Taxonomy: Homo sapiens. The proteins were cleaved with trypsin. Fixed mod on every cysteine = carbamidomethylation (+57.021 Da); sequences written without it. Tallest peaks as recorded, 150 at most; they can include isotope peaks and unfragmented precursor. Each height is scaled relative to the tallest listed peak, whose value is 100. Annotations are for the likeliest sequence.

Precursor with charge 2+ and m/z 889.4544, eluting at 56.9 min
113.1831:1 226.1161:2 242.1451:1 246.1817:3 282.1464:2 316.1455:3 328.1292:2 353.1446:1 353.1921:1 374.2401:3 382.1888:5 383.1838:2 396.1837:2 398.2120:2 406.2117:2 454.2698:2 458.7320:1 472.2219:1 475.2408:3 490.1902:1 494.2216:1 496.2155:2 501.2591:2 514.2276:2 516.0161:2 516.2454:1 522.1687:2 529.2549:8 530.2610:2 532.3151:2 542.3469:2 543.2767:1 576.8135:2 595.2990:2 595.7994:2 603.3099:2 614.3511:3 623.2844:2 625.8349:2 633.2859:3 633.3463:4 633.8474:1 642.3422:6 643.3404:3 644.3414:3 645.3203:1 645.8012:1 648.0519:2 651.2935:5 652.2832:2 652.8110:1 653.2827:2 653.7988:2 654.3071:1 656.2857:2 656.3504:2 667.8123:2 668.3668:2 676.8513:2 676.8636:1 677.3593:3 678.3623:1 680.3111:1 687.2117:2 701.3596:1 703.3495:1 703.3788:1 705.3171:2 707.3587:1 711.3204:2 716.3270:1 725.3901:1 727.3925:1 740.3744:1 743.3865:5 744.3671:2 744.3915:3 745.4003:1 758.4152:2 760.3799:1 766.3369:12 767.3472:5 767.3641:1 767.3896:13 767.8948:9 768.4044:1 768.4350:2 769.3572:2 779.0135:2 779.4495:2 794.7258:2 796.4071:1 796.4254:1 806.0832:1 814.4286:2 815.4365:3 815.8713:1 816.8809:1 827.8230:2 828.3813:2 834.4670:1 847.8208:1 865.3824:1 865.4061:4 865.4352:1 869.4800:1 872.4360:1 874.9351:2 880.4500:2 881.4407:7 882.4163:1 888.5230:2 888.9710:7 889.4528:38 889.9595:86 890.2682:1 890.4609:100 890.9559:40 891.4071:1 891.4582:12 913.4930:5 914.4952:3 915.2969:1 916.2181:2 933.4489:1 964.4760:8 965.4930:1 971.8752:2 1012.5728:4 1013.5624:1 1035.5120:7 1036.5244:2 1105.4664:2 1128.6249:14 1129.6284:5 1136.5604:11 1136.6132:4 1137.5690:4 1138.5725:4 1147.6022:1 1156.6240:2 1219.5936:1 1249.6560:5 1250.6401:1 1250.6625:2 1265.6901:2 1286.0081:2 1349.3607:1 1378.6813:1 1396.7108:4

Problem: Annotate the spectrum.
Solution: 889.4528: parent^2 | 1128.6249: a11 | 767.3896: y14^2 | 766.3369: y7 | 1136.5604: y11 | 767.8948: y14^2 13C | 964.4760: y9 | 529.2549: b4 | 1035.5120: y10 | 642.3422: b5 | 913.4930: b8 | 1129.6284: a11 13C | 382.1888: b3 | 743.3865: b6 | 767.3472: y7 13C | 1249.6560: y12 | 865.4061: y8 | 1396.7108: y13 | 1012.5728: b9 | 1137.5690: y11 13C | 1138.5725: y11 13C2 | 643.3404: b5 13C | 246.1817: y2 | 914.4952: b8 13C | 614.3511: a5 | 744.3915: b6 13C | 644.3414: b5 13C2 | 814.4286: b7 | 1250.6625: y12 13C | 1156.6240: b11 | 1036.5244: y10 13C | 530.2610: b4 13C | 880.4500: parent-18^2 | 1378.6813: y13-18 | 796.4071: b7-18 | 745.4003: b6 13C2 | 725.3901: b6-18

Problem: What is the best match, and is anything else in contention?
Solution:
  MLHFLTAVVGSTCDVK - near certain, 98%

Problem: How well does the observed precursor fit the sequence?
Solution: Calculated m/z: 889.4524; error: +2.2 ppm.